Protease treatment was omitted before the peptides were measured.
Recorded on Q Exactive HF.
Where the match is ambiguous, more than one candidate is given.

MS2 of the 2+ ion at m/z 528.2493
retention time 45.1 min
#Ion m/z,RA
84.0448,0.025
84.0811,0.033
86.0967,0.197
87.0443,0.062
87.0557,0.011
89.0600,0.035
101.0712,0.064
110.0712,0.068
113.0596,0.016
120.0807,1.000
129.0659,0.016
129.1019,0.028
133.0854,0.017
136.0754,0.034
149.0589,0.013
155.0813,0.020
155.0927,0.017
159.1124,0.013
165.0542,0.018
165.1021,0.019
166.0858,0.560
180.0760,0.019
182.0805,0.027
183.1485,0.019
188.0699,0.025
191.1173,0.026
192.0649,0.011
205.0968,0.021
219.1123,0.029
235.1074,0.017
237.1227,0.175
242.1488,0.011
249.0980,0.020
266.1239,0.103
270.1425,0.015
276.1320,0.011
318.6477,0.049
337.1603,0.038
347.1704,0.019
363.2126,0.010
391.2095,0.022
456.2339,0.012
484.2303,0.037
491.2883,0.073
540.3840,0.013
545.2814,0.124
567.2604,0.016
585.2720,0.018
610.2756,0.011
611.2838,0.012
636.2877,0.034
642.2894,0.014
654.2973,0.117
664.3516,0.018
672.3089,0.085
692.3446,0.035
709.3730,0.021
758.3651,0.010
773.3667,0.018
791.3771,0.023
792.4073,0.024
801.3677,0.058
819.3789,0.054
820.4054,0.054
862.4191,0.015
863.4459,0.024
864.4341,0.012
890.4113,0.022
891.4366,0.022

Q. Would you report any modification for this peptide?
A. Modifications to report: none.

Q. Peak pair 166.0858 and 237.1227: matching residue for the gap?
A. The gap equals 71.0369 and corresponds to alanine (A), which has a residue mass of 71.0371.

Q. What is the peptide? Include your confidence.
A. HQAFTSFAF
P(correct): 0.99
Competing matches: none close

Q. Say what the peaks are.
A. 84.0448 immonium Q-NH3, 101.0712 immonium Q, 110.0712 immonium H, 120.0807 immonium F, 166.0858 y1, 219.1123 y2-H2O, 235.1074 int. SF, 237.1227 y2, 249.0980 b2-NH3, 266.1239 b2, 337.1603 b3, 347.1704 int. QAF, 456.2339 a4, 484.2303 b4, 567.2604 b5-H2O, 585.2720 b5, 654.2973 b6-H2O, 672.3089 b6, 791.3771 a7, 801.3677 b7-H2O, 819.3789 b7, 862.4191 a8, 890.4113 b8

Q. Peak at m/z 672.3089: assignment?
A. The m/z 672.3089 peak is b6, meaning the first 6 residues (HQAFTS), charge 1+.

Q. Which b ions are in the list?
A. b2, b3, b4, b5, b6, b7 and b8.